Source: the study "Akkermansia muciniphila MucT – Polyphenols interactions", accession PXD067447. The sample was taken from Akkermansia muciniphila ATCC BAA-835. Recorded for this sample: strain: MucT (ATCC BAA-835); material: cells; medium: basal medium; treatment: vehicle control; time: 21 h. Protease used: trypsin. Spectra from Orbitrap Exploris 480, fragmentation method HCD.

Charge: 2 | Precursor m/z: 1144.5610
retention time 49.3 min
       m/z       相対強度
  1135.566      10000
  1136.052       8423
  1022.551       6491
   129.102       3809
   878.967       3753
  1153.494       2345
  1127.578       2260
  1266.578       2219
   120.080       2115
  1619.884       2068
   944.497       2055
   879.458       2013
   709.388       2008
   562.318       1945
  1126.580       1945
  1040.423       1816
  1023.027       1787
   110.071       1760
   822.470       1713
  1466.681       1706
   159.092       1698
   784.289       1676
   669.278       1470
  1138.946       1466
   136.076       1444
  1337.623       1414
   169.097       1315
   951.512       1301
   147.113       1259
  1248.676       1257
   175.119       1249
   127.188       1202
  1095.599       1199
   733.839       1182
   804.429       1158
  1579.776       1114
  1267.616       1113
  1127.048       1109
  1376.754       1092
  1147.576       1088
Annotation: 147.11 is y1, 562.32 is y5, 709.39 is y6, 822.47 is y7, 951.51 is y8, 1022.55 is y9, 1376.75 is y12, 1619.88 is y14, 878.97 is y15^2+, 944.50 is y16^2+, 669.28 is b6, 784.29 is b7, 1040.42 is b9, 1153.49 is b10, 1266.58 is b11, 1337.62 is b12, 1466.68 is b13, 733.84 is b13^2+, 129.10 is y1-H2O, 1135.57 is prec-H2O^2+, 1136.05 is prec-NH3^2+, 110.07 is H immonium, 120.08 is F immonium
Best candidate: EDGVMHDQQLIAELFSNTIK, probability 50%; or EDGVMHDQQIIAELFSNTIK, probability 50%
Observed mass: 2287.107 Da